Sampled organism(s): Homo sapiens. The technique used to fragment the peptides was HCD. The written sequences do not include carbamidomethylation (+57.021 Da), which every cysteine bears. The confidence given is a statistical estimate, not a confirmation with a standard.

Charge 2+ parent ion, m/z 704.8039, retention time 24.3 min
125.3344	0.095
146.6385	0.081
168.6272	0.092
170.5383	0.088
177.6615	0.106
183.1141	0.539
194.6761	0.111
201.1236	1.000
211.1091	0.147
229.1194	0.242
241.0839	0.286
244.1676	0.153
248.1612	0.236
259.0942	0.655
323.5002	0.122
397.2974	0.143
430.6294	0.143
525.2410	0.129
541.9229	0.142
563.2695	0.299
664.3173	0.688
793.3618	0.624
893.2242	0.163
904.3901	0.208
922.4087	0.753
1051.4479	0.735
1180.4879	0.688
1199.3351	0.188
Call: EVEEEETGEETK, 99%
Mods: none
Molecular formula: C56H89N13O29
Theoretical neutral mass: 1407.5889 Da
Error: +3.1 ppm
Source protein: Nucleosome assembly protein 1-like 1 (NAP1L1, P55209)
Protein positions: 21-32
Protein's organism: Homo sapiens
Measured neutral mass: 1407.593 Da
Assigned peaks: {"a2": 201.1236, "y8": 922.4087, "y9": 1051.4479, "y6": 664.3173, "y10": 1180.4879, "internal EE": 259.0942, "y7": 793.3618, "y5": 563.2695, "internal EE-H2O": 241.0839, "b2": 229.1194, "y2": 248.1612, "y8-H2O": 904.3901, "b2-H2O": 211.1091}